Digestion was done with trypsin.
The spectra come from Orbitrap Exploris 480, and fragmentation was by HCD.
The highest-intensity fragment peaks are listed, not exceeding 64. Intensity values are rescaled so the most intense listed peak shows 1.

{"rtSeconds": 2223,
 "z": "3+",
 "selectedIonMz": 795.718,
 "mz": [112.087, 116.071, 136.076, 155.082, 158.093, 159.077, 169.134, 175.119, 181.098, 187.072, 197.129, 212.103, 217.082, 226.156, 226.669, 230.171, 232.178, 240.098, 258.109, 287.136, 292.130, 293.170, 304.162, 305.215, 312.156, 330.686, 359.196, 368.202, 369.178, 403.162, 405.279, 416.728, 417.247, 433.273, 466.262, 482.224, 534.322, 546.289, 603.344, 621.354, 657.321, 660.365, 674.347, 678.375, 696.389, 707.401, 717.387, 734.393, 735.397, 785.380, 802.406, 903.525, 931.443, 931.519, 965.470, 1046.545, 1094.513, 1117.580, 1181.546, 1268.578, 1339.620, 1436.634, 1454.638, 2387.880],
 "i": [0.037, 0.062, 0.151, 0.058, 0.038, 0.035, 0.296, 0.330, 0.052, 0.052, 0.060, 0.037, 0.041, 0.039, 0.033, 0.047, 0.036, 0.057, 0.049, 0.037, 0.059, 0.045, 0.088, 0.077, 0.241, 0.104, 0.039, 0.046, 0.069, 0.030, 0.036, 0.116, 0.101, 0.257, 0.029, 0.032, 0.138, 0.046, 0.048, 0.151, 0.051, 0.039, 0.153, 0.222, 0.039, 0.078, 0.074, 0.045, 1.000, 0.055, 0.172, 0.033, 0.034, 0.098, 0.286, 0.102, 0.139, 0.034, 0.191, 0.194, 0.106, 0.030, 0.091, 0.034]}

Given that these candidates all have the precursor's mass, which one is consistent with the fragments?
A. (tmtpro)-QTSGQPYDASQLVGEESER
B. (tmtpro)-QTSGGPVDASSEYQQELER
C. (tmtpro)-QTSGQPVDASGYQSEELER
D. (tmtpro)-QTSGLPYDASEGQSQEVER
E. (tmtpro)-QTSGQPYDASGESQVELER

Chosen: B ((tmtpro)-QTSGGPVDASSEYQQELER). The number of matched b and y ions is 7 for A, 20 for B, 10 for C, 6 for D and 9 for E.

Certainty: 0.99
Assigned peaks:
imm R-NH3 112.087
imm Y 136.076
int(GP) 155.082
y1-NH3 158.093
int(AS) 159.077
int(PV-CO) 169.134
y1 175.119
int(DA) 187.072
int(PV) 197.129
int(GGP) 212.103
int(SE) 217.082
int(QE-H2O) 240.098
int(QE) 258.109
y2-NH3 287.136
int(YQ) 292.130
y2 304.162
tag ion 305.215
int(PVD) 312.156
int(GPVD) 369.178
a1 405.279
y3 417.247
b1 433.273
b2 534.322
y4 546.289
b3-H2O 603.344
b3 621.354
y5-NH3 657.321
b4-H2O 660.365
y5 674.347
b4 678.375
a5 707.401
b5-H2O 717.387
b5 735.397
y6-NH3 785.380
y6 802.406
a7 903.525
b7 931.519
y7 965.470
b8 1046.545
y8 1094.513
b9 1117.580
y9 1181.546
y10 1268.578
y11 1339.620
y12-H2O 1436.634
y12 1454.638